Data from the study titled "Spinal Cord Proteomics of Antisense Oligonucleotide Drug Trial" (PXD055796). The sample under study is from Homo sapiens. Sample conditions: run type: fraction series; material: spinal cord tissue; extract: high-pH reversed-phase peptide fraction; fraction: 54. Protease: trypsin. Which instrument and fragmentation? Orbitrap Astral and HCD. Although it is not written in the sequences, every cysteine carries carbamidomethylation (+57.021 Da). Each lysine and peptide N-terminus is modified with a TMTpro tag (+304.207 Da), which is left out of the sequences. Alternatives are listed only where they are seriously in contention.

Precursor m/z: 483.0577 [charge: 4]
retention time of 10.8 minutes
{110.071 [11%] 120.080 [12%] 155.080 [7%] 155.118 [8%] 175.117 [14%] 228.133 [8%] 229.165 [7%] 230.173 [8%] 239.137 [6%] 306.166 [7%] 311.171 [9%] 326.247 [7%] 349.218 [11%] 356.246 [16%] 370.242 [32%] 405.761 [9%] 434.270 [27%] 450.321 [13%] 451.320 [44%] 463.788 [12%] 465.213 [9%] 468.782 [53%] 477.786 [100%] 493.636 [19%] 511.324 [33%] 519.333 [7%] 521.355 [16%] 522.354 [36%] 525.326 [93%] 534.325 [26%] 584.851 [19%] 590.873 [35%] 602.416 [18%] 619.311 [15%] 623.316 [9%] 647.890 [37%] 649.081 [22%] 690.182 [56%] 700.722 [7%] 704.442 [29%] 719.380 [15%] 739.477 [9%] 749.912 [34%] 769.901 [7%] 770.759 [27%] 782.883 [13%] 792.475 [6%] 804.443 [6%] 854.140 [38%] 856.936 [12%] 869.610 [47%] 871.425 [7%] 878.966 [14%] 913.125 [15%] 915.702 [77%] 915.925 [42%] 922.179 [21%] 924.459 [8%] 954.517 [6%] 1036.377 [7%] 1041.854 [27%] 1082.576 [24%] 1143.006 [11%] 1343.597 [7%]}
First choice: LIAHAGSLLNLAK
Match confidence: almost certain, 99%
Modifications: only the fixed ones
Formula: C76[13C]14H155N19[15N]4O22
Precursor mass error: -2.6 ppm
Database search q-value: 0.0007
Source protein: Nucleolar protein 58 (NOP58, Q9Y2X3)
Species: Homo sapiens
Precursor neutral mass: 1928.202 Da
Matched peaks: 451.32 = y1; 522.35 = y2; 602.42 = b3; 739.48 = b4; 370.24 = b4^2+; 405.76 = b5^2+; 434.27 = b6^2+; 477.79 = b7^2+; 534.33 = b8^2+; 590.87 = b9^2+; 647.89 = b10^2+; 704.44 = b11^2+; 468.78 = b7-H2O^2+; 525.33 = b8-H2O^2+; 228.13 = int. LN; 110.07 = immonium H